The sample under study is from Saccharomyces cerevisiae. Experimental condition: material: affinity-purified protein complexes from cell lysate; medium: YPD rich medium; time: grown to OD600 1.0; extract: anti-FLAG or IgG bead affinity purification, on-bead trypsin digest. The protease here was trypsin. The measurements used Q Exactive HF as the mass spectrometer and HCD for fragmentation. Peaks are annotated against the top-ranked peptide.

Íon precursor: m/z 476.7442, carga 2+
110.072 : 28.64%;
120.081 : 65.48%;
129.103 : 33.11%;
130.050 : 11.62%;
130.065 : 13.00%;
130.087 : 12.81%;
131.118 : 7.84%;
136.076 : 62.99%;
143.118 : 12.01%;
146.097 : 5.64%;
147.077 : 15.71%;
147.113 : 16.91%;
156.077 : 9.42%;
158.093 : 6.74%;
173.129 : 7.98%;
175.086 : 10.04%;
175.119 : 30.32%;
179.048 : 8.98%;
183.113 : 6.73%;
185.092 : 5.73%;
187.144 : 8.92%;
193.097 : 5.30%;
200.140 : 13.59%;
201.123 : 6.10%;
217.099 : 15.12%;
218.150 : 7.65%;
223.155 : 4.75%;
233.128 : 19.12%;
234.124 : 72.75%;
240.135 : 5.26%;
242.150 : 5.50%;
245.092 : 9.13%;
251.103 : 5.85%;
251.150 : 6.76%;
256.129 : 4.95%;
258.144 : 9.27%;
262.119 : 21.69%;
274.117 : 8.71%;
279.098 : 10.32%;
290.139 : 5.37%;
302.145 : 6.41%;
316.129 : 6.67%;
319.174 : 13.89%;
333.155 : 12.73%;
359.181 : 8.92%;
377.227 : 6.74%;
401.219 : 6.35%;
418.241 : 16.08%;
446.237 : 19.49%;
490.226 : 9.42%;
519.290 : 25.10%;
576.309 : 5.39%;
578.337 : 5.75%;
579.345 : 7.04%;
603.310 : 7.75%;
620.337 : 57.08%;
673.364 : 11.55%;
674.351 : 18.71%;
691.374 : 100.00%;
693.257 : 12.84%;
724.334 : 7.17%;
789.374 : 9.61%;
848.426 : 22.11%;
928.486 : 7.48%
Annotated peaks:
175.119,y1 +R
319.174,y3 +GS
418.241,y4 +V
519.290,y5 +T
620.337,y6 +T
691.374,y7 +A
262.119,b2 +NF
333.155,b3 +A
158.093,y1-NH3
302.145,y3-NH3
401.219,y4-NH3
603.310,y6-NH3
673.364,y7-H2O
674.351,y7-NH3
245.092,b2-NH3
316.129,b3-NH3
234.124,a2
173.129,internal TV-CO
183.113,internal TV-H2O
201.123,internal TV
240.135,internal TVG-H2O
258.144,internal TVG
120.081,imm F
Assignment: NFATTVGSR
Confidence: almost certain
Modifications: none
Chemical formula: C40H65N13O14
Calculated monoisotopic mass: 951.4774 Da
Share of listed intensity explained: 51%
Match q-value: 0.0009
Protein: T-complex protein 1 subunit alpha (TCP1, P12612)
Species: Saccharomyces cerevisiae
Measured neutral mass: 951.474 Da
Residues the ladder does not order: N1-F2, G7-S8